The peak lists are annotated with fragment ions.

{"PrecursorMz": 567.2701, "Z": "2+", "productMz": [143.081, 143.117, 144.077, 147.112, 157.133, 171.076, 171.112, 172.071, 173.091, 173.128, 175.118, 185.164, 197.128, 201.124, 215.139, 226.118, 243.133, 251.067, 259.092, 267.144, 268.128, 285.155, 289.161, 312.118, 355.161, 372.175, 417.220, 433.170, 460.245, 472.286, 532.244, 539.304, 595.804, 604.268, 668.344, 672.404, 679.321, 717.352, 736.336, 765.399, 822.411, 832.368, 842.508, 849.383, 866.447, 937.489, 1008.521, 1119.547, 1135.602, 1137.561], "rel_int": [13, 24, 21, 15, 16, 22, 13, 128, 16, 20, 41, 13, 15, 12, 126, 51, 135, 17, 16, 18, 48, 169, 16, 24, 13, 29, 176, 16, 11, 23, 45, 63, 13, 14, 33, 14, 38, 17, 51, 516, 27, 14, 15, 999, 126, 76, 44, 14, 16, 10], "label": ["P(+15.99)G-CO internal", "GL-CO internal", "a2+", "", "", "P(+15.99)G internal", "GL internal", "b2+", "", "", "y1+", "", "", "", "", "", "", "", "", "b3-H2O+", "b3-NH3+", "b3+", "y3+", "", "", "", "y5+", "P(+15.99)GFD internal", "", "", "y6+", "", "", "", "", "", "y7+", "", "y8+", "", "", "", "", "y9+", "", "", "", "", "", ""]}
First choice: NGLP(+15.99)GFDGAGGR
Confidence in the match: fairly confident
Monoisotopic mass: 1132.5261 Da
Mass error: -0.4 ppm
Bond coverage: 8 of 11
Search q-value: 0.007
Species: Homo sapiens
Precursor neutral mass: 1132.526 Da
Order taken from the database: N1-G2, G8-A9

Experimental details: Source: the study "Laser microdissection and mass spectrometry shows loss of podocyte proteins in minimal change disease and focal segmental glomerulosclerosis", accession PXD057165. The biological material was derived from Homo sapiens. Sample details: material: kidney glomeruli (laser-microdissected, FFPE biopsy); clinical group: membranous nephropathy. The enzyme used for digestion was trypsin. The mass spectrometer used for acquisition was Q Exactive.